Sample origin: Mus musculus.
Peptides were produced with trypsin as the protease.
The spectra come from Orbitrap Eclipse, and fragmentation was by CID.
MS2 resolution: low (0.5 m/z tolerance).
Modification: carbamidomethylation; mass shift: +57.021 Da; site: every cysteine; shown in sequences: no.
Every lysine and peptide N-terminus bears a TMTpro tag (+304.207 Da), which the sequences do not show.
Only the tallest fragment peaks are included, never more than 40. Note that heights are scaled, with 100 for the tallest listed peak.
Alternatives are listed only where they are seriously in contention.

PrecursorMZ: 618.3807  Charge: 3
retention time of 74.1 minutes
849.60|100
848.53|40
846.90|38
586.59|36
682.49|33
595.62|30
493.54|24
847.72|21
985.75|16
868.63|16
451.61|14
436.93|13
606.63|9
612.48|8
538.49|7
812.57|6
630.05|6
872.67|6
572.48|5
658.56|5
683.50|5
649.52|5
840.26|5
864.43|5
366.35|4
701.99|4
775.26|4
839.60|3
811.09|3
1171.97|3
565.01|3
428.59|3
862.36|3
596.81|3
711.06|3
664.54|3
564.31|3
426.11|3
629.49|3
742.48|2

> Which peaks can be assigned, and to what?
586.59 b7++ | 682.49 y4 | 595.62 y3 | 493.54 b6++ | 985.75 b6 | 868.63 y5 | 451.61 y1 | 436.93 b5++ | 538.49 y2 | 630.05 b8++ | 872.67 b5 | 658.56 b9++ | 683.50 y4 13C | 649.52 b9-H2O++ | 701.99 b10++ | 1171.97 b7 | 596.81 y3 13C | 664.54 y4-H2O | 629.49 b3-NH3 | 742.48 b4-NH3

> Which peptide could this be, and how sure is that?
RGQILLWSGSK, probability 99%

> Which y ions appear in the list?
y1, y2, y3, y4 and y5.

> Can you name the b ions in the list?
b5, b6, b7, b8, b9 and b10.

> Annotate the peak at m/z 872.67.
That peak, m/z 872.67, is b5: the first 5 residues (RGQIL), charge 1+.